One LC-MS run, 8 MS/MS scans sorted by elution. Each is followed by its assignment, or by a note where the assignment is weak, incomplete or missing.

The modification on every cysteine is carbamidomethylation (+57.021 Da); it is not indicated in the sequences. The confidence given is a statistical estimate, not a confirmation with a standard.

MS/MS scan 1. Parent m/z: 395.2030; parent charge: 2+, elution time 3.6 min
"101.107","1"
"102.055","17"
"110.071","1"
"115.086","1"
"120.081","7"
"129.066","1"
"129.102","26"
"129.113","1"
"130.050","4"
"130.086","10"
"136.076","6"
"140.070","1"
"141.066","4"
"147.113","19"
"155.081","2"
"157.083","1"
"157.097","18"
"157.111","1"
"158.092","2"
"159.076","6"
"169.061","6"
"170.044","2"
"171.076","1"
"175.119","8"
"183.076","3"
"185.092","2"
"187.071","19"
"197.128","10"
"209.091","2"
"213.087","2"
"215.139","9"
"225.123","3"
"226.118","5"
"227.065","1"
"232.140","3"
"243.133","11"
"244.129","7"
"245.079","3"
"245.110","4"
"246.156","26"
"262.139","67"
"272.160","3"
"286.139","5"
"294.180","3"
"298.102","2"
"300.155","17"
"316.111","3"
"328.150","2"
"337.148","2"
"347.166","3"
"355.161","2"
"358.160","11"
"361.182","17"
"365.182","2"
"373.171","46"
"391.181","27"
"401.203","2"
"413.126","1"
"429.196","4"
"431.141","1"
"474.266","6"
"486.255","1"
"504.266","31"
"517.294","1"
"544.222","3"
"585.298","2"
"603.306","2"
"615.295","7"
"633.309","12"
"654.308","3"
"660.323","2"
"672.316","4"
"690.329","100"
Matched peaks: 147.113 = y1; 262.139 = y2; 391.181 = y3; 504.266 = y4; 633.309 = y5; 690.329 = y6; 157.097 = b2; 286.139 = b3; 130.086 = y1-NH3; 244.129 = y2-H2O; 245.110 = y2-NH3; 373.171 = y3-H2O; 486.255 = y4-H2O; 615.295 = y5-H2O; 672.316 = y6-H2O; 129.102 = a2; 159.076 = int(GE-CO); 169.061 = int(GE-H2O); 187.071 = int(GE); 215.139 = int(EI-CO); 225.123 = int(EI-H2O); 227.065 = int(ED-H2O); 243.133 = int(EI); 245.079 = int(ED); 300.155 = int(GEI); 358.160 = int(IED); 429.196 = int(GEIE); 101.107 = imm(K); 102.055 = imm(E)
Suggested sequence: VGEIEDK, 99%
Matched intensity: 76%; Neutral mass: 788.391 Da

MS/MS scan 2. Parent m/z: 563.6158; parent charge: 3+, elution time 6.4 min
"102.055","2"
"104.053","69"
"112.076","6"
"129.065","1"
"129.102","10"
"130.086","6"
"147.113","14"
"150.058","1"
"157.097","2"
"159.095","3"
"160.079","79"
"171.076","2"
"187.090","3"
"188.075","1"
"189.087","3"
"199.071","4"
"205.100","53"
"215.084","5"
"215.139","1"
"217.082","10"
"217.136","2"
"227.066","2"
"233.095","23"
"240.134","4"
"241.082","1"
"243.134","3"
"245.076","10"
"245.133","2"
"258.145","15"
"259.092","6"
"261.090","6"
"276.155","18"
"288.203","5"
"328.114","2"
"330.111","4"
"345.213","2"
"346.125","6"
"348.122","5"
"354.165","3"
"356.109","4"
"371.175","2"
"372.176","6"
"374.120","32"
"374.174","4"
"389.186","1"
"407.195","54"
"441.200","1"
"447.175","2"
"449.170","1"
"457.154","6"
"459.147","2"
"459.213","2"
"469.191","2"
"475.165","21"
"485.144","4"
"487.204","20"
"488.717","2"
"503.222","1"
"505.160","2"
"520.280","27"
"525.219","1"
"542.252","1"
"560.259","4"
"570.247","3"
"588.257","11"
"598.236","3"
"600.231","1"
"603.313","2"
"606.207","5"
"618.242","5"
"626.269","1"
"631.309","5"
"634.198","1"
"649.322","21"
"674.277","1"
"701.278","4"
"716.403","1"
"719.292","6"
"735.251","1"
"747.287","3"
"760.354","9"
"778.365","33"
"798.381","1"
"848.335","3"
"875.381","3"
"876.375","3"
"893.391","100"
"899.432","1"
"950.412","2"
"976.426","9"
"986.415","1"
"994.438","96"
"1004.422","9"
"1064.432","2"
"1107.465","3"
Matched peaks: 288.203 = y2; 603.313 = y5; 716.403 = y6; 258.145 = b2; 240.134 = b2-H2O; 102.055 = imm(E)
Suggested sequence: KEEEEAEKLEADIR, 50%
Neutral mass: 1687.826 Da

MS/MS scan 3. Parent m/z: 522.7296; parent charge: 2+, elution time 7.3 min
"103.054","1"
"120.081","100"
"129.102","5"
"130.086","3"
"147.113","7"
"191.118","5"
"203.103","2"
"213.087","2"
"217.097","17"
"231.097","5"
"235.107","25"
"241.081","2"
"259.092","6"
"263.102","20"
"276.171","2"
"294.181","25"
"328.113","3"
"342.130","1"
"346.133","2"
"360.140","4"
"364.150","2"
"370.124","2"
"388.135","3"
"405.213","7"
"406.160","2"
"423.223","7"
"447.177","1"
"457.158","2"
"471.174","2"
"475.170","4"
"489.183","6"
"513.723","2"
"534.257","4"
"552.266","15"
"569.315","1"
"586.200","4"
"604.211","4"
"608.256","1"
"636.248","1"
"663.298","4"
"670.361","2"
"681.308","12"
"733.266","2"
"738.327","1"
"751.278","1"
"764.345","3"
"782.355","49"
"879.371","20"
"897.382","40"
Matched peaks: 147.113 = y1; 294.181 = y2; 423.223 = y3; 552.266 = y4; 681.308 = y5; 782.355 = y6; 897.382 = y7; 263.102 = b2; 364.150 = b3; 751.278 = b6; 129.102 = y1-H2O; 130.086 = y1-NH3; 276.171 = y2-H2O; 405.213 = y3-H2O; 534.257 = y4-H2O; 663.298 = y5-H2O; 764.345 = y6-H2O; 879.371 = y7-H2O; 733.266 = b6-H2O; 235.107 = a2; 513.723 = prec-H2O++; 203.103 = int(TE-CO); 213.087 = int(TE-H2O); 231.097 = int(TE); 241.081 = int(EE-H2O); 259.092 = int(EE); 342.130 = int(TEE-H2O); 360.140 = int(TEE); 370.124 = int(EEE-H2O); 388.135 = int(EEE); 406.160 = int(EEF); 475.170 = int(DTEE); 489.183 = int(TEEE); 120.081 = imm(F)
Suggested sequence: FDTEEEFK, 99%
Matched intensity: 89%; Neutral mass: 1043.445 Da

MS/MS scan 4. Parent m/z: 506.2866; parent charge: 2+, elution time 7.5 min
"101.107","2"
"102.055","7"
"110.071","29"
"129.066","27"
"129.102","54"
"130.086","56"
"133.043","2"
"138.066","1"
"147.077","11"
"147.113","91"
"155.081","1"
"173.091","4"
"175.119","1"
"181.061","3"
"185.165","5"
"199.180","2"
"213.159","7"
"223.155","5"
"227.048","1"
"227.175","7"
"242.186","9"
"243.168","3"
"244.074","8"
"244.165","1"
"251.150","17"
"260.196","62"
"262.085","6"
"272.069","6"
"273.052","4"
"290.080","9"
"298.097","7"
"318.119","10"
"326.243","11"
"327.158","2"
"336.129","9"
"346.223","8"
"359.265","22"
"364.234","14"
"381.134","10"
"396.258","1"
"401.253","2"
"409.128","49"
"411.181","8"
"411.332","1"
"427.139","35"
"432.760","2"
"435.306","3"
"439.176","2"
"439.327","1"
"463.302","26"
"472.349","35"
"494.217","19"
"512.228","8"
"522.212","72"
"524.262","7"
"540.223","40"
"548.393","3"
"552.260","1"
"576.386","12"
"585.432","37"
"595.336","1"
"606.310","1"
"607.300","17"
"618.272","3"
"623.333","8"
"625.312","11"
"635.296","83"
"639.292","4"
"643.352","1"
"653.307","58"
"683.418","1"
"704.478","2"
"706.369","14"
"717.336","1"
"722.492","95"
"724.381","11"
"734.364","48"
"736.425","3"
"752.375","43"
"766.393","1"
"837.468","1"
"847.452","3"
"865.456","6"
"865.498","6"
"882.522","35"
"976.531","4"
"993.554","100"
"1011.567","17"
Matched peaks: 147.113 = y1; 260.196 = y2; 359.265 = y3; 472.349 = y4; 585.432 = y5; 722.492 = y6; 882.522 = y7; 290.080 = b2; 427.139 = b3; 540.223 = b4; 653.307 = b5; 327.158 = b5++; 752.375 = b6; 865.456 = b7; 129.102 = y1-H2O; 130.086 = y1-NH3; 242.186 = y2-H2O; 243.168 = y2-NH3; 865.498 = y7-NH3; 272.069 = b2-H2O; 409.128 = b3-H2O; 522.212 = b4-H2O; 635.296 = b5-H2O; 734.364 = b6-H2O; 847.452 = b7-H2O; 102.055 = a1; 262.085 = a2; 512.228 = a4; 625.312 = a5; 724.381 = a6; 837.468 = a7; 1011.567 = prec; 185.165 = int(LV-CO); 199.180 = int(LL-CO); 213.159 = int(LV); 223.155 = int(HL-CO); 227.175 = int(LL); 251.150 = int(HL); 298.097 = int(CH); 326.243 = int(LLV); 364.234 = int(HLL); 411.181 = int(CHL); 439.327 = int(LLVL); 463.302 = int(HLLV); 524.262 = int(CHLL); 101.107 = imm(K); 110.071 = imm(H); 133.043 = imm(C(cam))
Suggested sequence: ECHLLVLK, 99%
Matched intensity: 79%; Neutral mass: 1010.559 Da

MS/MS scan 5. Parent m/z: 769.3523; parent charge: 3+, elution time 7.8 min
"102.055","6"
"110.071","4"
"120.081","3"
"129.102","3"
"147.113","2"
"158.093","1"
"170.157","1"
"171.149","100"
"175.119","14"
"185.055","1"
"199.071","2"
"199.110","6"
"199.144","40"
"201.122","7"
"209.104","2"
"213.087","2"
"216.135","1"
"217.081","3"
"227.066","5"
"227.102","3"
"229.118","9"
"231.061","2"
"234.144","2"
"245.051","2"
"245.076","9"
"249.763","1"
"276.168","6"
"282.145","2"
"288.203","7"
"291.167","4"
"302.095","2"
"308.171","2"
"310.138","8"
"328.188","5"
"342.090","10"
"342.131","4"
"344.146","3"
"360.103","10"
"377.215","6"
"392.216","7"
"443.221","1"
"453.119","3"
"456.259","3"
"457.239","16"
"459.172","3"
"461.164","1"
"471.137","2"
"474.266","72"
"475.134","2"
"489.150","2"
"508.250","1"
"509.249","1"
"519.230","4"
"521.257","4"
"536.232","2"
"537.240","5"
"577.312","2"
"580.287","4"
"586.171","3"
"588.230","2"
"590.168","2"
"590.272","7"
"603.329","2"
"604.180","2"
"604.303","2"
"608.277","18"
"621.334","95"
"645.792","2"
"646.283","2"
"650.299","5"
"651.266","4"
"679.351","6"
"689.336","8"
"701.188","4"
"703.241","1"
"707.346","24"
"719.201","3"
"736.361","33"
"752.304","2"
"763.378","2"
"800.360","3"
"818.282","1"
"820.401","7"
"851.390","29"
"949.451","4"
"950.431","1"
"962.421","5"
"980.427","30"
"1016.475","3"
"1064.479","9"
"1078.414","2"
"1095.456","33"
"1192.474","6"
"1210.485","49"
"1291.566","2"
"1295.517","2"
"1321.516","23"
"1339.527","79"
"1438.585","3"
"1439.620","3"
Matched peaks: 147.113 = y1; 234.144 = y2; 291.167 = y3; 392.216 = y4; 521.257 = y5; 650.299 = y6; 763.378 = y7; 820.401 = y8; 949.451 = y9; 1064.479 = y10; 645.792 = y12++; 800.360 = y15++; 537.240 = b6; 608.277 = b7; 707.346 = b8; 1016.475 = b11; 129.102 = y1-H2O; 216.135 = y2-H2O; 519.230 = b6-H2O; 590.272 = b7-H2O; 689.336 = b8-H2O; 102.055 = a1; 509.249 = a6; 580.287 = a7; 679.351 = a8; 110.071 = imm(H)
Suggested sequence: EGGGVHAVPPDPEDEGLEETGSK, 90%
Matched intensity: 15%; Neutral mass: 2305.035 Da

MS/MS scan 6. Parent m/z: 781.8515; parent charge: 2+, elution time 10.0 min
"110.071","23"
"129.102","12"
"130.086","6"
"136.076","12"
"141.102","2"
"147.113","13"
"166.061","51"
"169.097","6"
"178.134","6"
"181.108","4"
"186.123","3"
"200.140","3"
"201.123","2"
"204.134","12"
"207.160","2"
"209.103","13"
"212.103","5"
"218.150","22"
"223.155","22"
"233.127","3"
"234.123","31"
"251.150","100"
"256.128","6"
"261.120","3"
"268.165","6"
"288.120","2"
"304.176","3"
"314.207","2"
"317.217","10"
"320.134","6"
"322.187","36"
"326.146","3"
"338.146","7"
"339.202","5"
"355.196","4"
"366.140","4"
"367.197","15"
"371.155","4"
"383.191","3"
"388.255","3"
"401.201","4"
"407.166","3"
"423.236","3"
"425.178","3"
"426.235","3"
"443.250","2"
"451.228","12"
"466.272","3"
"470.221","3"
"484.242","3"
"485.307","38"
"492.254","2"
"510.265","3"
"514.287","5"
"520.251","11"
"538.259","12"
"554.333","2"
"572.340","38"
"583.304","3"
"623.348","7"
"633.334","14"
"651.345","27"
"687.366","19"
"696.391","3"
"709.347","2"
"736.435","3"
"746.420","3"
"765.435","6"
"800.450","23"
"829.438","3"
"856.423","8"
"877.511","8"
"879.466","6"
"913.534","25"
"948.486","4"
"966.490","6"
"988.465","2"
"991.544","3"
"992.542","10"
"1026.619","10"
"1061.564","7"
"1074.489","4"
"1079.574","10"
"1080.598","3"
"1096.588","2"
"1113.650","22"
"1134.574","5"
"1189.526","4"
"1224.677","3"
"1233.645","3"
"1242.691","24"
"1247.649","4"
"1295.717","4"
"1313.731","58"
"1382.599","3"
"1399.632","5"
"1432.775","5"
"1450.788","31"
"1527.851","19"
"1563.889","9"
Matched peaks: 147.113 = y1; 204.134 = y2; 367.197 = y3; 709.347 = y6; 856.423 = y7; 1074.489 = y9; 1399.632 = y12; 261.120 = b2; 129.102 = y1-H2O; 130.086 = y1-NH3; 186.123 = y2-H2O; 1382.599 = y12-NH3; 233.127 = a2; 136.076 = imm(Y)
Suggested sequence: YPNNSMFNEVYGK, 90%
Matched intensity: 10%; Neutral mass: 1561.688 Da

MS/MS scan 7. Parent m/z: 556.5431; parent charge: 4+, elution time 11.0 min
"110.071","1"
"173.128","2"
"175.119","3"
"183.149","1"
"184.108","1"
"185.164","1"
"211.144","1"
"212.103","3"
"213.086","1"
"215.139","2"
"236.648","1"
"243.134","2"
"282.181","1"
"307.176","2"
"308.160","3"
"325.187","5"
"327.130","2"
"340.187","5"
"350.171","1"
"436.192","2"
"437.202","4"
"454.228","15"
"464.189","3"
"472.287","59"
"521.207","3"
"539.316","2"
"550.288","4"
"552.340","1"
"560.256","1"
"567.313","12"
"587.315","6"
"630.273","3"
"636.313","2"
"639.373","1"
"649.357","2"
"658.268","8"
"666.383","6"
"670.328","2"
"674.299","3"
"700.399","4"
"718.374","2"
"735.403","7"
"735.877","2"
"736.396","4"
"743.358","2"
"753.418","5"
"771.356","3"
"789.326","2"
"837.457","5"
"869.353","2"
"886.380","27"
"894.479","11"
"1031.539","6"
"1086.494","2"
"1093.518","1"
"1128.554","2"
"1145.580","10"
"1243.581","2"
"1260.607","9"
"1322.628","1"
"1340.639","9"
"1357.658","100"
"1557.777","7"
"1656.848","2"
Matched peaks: 175.119 = y1; 472.287 = y4; 236.648 = y4++; 587.315 = y5; 700.399 = y6; 837.457 = y7; 894.479 = y8; 1031.539 = y9; 1145.580 = y10; 1260.607 = y11; 1357.658 = y12; 735.877 = y13++; 1557.777 = y14; 1656.848 = y15; 212.103 = b2; 325.187 = b3; 454.228 = b4; 567.313 = b5; 666.383 = b6; 753.418 = b7; 1128.554 = y10-NH3; 1243.581 = y11-NH3; 1340.639 = y12-NH3; 670.328 = y12-H2O++; 307.176 = b3-H2O; 308.160 = b3-NH3; 437.202 = b4-NH3; 550.288 = b5-NH3; 649.357 = b6-NH3; 735.403 = b7-H2O; 184.108 = a2; 539.316 = a5; 183.149 = int(PL-CO); 211.144 = int(PL); 213.086 = int(PD); 215.139 = int(LE-CO); 243.134 = int(LE); 327.130 = int(PDN); 340.187 = int(PLE); 464.189 = int(PDNH); 521.207 = int(PDNHG); 552.340 = int(PLEIV); 639.373 = int(PLEIVS); 658.268 = int(PDNHGH); 110.071 = imm(H)
Suggested sequence: NPLEIVSIPDNHGHIDPSLR, 99%
Matched intensity: 84%; Neutral mass: 2222.143 Da

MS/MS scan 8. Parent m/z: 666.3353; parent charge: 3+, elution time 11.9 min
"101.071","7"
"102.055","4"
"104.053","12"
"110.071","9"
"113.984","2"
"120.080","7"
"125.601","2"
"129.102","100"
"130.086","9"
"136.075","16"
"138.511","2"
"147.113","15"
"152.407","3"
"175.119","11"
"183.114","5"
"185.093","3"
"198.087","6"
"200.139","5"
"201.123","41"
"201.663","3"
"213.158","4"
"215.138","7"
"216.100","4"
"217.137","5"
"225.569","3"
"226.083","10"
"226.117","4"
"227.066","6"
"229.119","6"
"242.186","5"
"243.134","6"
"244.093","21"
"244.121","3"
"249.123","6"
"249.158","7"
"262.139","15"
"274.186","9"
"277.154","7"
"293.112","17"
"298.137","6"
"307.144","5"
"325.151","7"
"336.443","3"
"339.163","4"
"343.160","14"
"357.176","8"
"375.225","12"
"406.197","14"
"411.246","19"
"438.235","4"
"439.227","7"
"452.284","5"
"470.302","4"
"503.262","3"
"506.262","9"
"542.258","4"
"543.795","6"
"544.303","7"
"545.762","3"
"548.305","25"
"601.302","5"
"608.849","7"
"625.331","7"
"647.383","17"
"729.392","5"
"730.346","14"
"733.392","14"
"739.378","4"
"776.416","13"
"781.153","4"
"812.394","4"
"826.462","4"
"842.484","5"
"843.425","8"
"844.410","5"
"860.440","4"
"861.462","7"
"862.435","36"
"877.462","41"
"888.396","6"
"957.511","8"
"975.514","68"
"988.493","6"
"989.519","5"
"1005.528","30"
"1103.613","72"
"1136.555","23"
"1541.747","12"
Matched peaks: 175.119 = y1; 274.186 = y2; 411.246 = y3; 548.305 = y4; 647.383 = y5; 776.416 = y6; 877.462 = y7; 439.227 = y7++; 1005.528 = y8; 503.262 = y8++; 1136.555 = y9; 625.331 = y10++; 1541.747 = y12; 244.093 = b2; 343.160 = b3; 860.440 = y7-NH3; 988.493 = y8-NH3; 226.083 = b2-H2O; 227.066 = b2-NH3; 325.151 = b3-H2O; 438.235 = b4-H2O; 601.302 = b5-H2O; 730.346 = b6-H2O; 843.425 = b7-H2O; 844.410 = b7-NH3; 101.071 = a1; 216.100 = a2; 406.197 = int(LYE); 102.055 = imm(E); 104.053 = imm(M); 110.071 = imm(H); 136.075 = imm(Y)
Suggested sequence: QDVLYELMQTEVHHVR, 99%
Matched intensity: 38%; Neutral mass: 1995.984 Da

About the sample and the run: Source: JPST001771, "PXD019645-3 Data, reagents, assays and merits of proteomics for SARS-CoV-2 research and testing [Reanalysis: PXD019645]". Cell lysates digested, peptides fractionated into many fractions (possibly stable isotope labelled), analysed by LC-MS/MS on an Orbitrap Fusion Lumos; reanalysed with MaxQuant. Sample details: material: cells. Peptides were produced with trypsin as the protease. Mass spectrometer used: Orbitrap Fusion Lumos.